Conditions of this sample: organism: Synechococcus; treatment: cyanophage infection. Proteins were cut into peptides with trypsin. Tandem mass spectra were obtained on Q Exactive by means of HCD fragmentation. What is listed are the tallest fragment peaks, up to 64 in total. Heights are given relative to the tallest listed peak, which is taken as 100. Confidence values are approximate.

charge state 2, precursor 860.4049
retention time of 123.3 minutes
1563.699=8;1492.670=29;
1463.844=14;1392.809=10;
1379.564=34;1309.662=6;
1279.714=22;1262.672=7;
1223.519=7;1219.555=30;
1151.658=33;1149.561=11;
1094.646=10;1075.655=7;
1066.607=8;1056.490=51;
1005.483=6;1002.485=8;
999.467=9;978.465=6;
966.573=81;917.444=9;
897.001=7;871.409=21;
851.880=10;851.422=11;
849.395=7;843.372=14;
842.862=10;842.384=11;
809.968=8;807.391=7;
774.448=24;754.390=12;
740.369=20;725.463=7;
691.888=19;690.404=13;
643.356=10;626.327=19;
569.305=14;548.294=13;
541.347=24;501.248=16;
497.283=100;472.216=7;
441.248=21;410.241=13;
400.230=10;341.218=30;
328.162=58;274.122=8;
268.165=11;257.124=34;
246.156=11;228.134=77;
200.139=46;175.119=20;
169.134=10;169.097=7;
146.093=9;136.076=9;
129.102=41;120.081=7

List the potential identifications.
- [+57.0215]-VALC[+57.0215]YGQMNEPPGAR: high, 85%

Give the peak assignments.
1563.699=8 y14;1492.670=29 y13;
1463.844=14 ?;1392.809=10 ?;
1379.564=34 ?;1309.662=6 ?;
1279.714=22 ?;1262.672=7 ?;
1223.519=7 b10;1219.555=30 y11;
1151.658=33 ?;1149.561=11 ?;
1094.646=10 ?;1075.655=7 ?;
1066.607=8 ?;1056.490=51 y10;
1005.483=6 ?;1002.485=8 ?;
999.467=9 y9;978.465=6 ?;
966.573=81 ?;917.444=9 ?;
897.001=7 ?;871.409=21 y8;
851.880=10 parent-NH3++;851.422=11 ?;
849.395=7 b7;843.372=14 ?;
842.862=10 ?;842.384=11 ?;
809.968=8 ?;807.391=7 ?;
774.448=24 ?;754.390=12 ?;
740.369=20 y7;725.463=7 ?;
691.888=19 ?;690.404=13 ?;
643.356=10 ?;626.327=19 y6;
569.305=14 ?;548.294=13 ?;
541.347=24 ?;501.248=16 b4;
497.283=100 y5;472.216=7 ?;
441.248=21 ?;410.241=13 ?;
400.230=10 y4;341.218=30 b3;
328.162=58 ?;274.122=8 int(LC[+57.0215]);
268.165=11 ?;257.124=34 ?;
246.156=11 y2;228.134=77 b2;
200.139=46 a2;175.119=20 y1;
169.134=10 ?;169.097=7 ?;
146.093=9 ?;136.076=9 imm. Y;
129.102=41 a1;120.081=7 ?

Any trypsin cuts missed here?
Zero.